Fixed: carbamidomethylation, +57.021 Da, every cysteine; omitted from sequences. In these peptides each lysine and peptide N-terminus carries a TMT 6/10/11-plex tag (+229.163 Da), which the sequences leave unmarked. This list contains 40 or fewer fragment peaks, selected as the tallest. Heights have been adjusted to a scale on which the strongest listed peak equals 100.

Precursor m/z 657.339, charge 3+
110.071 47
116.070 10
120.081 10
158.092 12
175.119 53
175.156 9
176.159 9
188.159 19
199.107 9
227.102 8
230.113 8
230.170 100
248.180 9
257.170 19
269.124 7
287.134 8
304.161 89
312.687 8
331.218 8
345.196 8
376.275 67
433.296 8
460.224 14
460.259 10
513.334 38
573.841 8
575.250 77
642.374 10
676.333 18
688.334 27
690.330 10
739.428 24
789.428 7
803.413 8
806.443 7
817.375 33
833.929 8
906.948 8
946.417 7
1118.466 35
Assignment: TESELKFEEDER - almost certain, 99%
PTMs: only the fixed ones; Formula: C79[13C]8H138N18[15N]2O31; Monoisotopic mass: 1969.0046 Da; Bond coverage: 6 of 11; From protein: Microtubule-actin cross-linking factor 1, isoforms 6/7 (MACF1, O94854); Neutral mass: 1968.995 Da
Labelled peaks:
120.081 → imm F
158.092 → y1-NH3
175.119 → y1
230.170 → cleaved tag
287.134 → y2-NH3
304.161 → y2
331.218 → b1
460.259 → b2
573.841 → b6++
676.333 → b4
833.929 → b10++

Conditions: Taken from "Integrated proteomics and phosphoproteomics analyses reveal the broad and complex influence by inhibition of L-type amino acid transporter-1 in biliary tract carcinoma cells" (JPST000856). The material is from Homo sapiens. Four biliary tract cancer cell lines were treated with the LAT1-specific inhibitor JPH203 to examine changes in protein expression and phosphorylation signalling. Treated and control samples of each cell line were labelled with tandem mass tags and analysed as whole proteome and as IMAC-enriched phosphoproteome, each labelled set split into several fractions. Sample details: strain: KKU-100; material: biliary tract cancer cells; extract: whole proteome. The digest was prepared with trypsin. Mass spectrometer used: Q Exactive.